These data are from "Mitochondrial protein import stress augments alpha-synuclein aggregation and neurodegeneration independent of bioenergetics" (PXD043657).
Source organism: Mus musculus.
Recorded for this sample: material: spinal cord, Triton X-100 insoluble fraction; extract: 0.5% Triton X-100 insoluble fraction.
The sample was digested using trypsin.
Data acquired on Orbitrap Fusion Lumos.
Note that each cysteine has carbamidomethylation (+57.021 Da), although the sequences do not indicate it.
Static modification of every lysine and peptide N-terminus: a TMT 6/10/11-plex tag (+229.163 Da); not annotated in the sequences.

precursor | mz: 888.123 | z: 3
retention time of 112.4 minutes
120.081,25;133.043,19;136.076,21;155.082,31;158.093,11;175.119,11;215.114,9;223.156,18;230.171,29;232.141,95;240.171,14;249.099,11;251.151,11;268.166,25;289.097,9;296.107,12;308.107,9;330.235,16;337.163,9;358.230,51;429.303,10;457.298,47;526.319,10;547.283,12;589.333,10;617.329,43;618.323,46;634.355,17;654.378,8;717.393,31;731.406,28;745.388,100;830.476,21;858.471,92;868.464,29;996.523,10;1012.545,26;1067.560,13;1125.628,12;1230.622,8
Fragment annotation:
y1 +R 175.119
y2 +G 232.141
y5 +SID 547.283
y6 +A 618.323
y7 +I 731.406
y8 +H 868.464
y9 +Q 996.523
y10 +A 1067.560
y11 +Y 1230.622
b1 +Q 358.230
b2 +V 457.298
b3 +C 617.329
b4 +Q 745.388
b5 +L 858.471
b7 +PG 1012.545
b8 +L 1125.628
y1-NH3 158.093
y2-NH3 215.114
a1 330.235
a2 429.303
a3 589.333
a4 717.393
a5 830.476
internal PG 155.082
internal HI-CO 223.156
internal HI 251.151
internal LPG 268.166
internal CQ 289.097
internal FC 308.107
internal AQH 337.163
Imm-F 120.081
Imm-C(cam) 133.043
Imm-Y 136.076
intact tag 230.171
Peptide: QVCQLPGLFCYAQHIASIDGR, confident, 99%
Molecular formula: C114[13C]4H185N32[15N]O33S2; Intensity explained: 93%; From protein: Mitochondrial carrier homolog 2 (Mtch2, Q791V5); Residues the ladder does not order: P6-G7, F9-C10, S17-D19